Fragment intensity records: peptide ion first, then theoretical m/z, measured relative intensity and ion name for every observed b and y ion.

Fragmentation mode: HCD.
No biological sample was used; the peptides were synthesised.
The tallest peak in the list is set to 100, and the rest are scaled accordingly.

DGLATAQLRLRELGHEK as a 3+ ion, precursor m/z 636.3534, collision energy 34
147.113 / 33.0 <y1>
173.056 / 12.0 <b2>
276.155 / 11.0 <y2>
286.140 / 25.0 <b3>
357.177 / 6.0 <b4>
413.214 / 4.0 <y3>
470.236 / 2.0 <y4>
520.298 / 1.0 <b10^2>
583.320 / 3.0 <y5>
598.349 / 18.0 <b11^2>
689.899 / 5.0 <y11^2>
719.412 / 3.0 <b13^2>
725.418 / 17.0 <y12^2>
747.923 / 21.0 <b14^2>
775.942 / 47.0 <y13^2>
811.460 / 100.0 <y14^2>
816.452 / 22.0 <b15^2>
868.002 / 11.0 <y15^2>
880.974 / 14.0 <b16^2>
896.513 / 4.0 <y16^2>

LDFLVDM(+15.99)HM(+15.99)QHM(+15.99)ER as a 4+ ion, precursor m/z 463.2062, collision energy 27
175.119 / 4.0 <y1>
229.118 / 30.0 <b2>
304.162 / 3.0 <y2>
376.187 / 18.0 <b3>
383.153 / 5.0 <y8^3>
421.495 / 4.0 <y9^3>
432.179 / 4.0 <y6^2>
451.197 / 5.0 <y3>
454.518 / 21.0 <y10^3>
492.213 / 28.0 <y11^3>
500.708 / 13.0 <y7^2>
541.236 / 26.0 <y12^3>
559.235 / 1.0 <b13^3>
567.752 / 14.0 <b9^2>
574.226 / 23.0 <y8^2>
579.578 / 14.0 <y13^3>
588.256 / 5.0 <y4>
631.739 / 56.0 <y9^2>
681.273 / 100.0 <y10^2>
716.314 / 3.0 <y5>
737.815 / 46.0 <y11^2>
863.350 / 3.0 <y6>
1000.409 / 1.0 <y7>

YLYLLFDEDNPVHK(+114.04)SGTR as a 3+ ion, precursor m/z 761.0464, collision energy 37
175.119 / 11.0 <y1>
277.155 / 100.0 <b2>
333.188 / 10.0 <y3>
400.212 / 11.0 <y6^2>
420.220 / 30.0 <y4>
440.218 / 19.0 <b3>
498.273 / 15.0 <y8^2>
553.302 / 3.0 <b4>
555.294 / 7.0 <y9^2>
662.358 / 35.0 <y5>
677.329 / 5.0 <y11^2>
734.842 / 10.0 <y12^2>
799.417 / 54.0 <y6>
808.377 / 13.0 <y13^2>
864.919 / 5.0 <y14^2>
898.485 / 11.0 <y7>
995.538 / 59.0 <y8>
1002.992 / 3.0 <y16^2>
1109.581 / 18.0 <y9>
1224.608 / 10.0 <y10>
1353.651 / 6.0 <y11>
1468.677 / 9.0 <y12>
1615.746 / 5.0 <y13>

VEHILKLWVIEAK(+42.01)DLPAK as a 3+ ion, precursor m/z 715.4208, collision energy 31
147.113 / 24.0 <y1>
229.118 / 7.0 <b2>
315.203 / 59.0 <y3>
366.177 / 56.0 <b3>
428.287 / 34.0 <y4>
479.261 / 28.0 <b4>
510.305 / 39.0 <b8^2>
513.795 / 8.0 <y9^2>
543.314 / 28.0 <y5>
559.840 / 27.0 <b9^2>
592.345 / 31.0 <b5>
713.419 / 38.0 <y6>
716.422 / 12.0 <b12^2>
784.456 / 72.0 <y7>
833.524 / 25.0 <b7>
858.988 / 8.0 <b14^2>
890.043 / 8.0 <y15^2>
913.499 / 100.0 <y8>
1019.604 / 22.0 <b8>
1026.583 / 88.0 <y9>
1118.672 / 23.0 <b9>
1125.651 / 27.0 <y10>
1311.731 / 10.0 <y11>

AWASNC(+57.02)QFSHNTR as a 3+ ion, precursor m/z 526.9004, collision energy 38
175.119 / 22.0 <y1>
258.124 / 66.0 <b2>
264.138 / 6.0 <y4^2>
276.167 / 21.0 <y2>
307.654 / 4.0 <y5^2>
329.161 / 3.0 <b3>
381.188 / 5.0 <y6^2>
390.210 / 41.0 <y3>
445.217 / 3.0 <y7^2>
525.233 / 23.0 <y8^2>
527.268 / 45.0 <y4>
582.254 / 14.0 <y9^2>
614.300 / 100.0 <y5>
625.770 / 21.0 <y10^2>
661.289 / 18.0 <y11^2>
761.369 / 92.0 <y6>
889.427 / 43.0 <y7>
1049.458 / 23.0 <y8>
1163.501 / 6.0 <y9>
1250.533 / 3.0 <y10>

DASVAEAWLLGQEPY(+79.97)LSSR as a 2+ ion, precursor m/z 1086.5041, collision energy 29
175.119 / 5.0 <y1>
262.151 / 4.0 <y2>
274.103 / 4.0 <b3>
349.183 / 7.0 <y3>
373.172 / 3.0 <b4>
444.209 / 5.0 <b5>
573.251 / 8.0 <b6>
644.289 / 16.0 <b7>
802.349 / 61.0 <y6>
830.368 / 15.0 <b8>
931.392 / 10.0 <y7>
943.452 / 16.0 <b9>
1056.536 / 4.0 <b10>
1059.451 / 3.0 <y8>
1116.472 / 100.0 <y9>
1229.556 / 52.0 <y10>
1342.640 / 36.0 <y11>
1528.720 / 19.0 <y12>
1599.757 / 10.0 <y13>

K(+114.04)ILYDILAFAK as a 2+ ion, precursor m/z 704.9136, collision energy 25
147.113 / 4.0 <y1>
218.150 / 9.0 <y2>
356.229 / 43.0 <b2>
365.218 / 10.0 <y3>
436.255 / 9.0 <y4>
469.313 / 32.0 <b3>
487.289 / 1.0 <b7^2>
522.808 / 2.0 <b8^2>
549.340 / 5.0 <y5>
596.342 / 1.0 <b9^2>
632.377 / 9.0 <b4>
662.424 / 8.0 <y6>
747.404 / 4.0 <b5>
777.451 / 15.0 <y7>
860.488 / 5.0 <b6>
940.514 / 47.0 <y8>
973.572 / 5.0 <b7>
1044.609 / 8.0 <b8>
1053.598 / 100.0 <y9>
1166.682 / 9.0 <y10>
1191.677 / 6.0 <b9>
1262.714 / 4.0 <b10>

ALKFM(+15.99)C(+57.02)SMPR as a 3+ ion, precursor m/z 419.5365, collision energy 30
175.119 / 35.0 <y1>
185.128 / 19.0 <b2>
272.172 / 52.0 <y2>
304.167 / 5.0 <b5^2>
403.212 / 26.0 <y3>
460.292 / 7.0 <b4>
472.693 / 7.0 <y7^2>
490.244 / 41.0 <y4>
536.740 / 100.0 <y8^2>
593.282 / 25.0 <y9^2>
607.327 / 8.0 <b5>
650.275 / 46.0 <y5>
797.310 / 24.0 <y6>
944.379 / 40.0 <y7>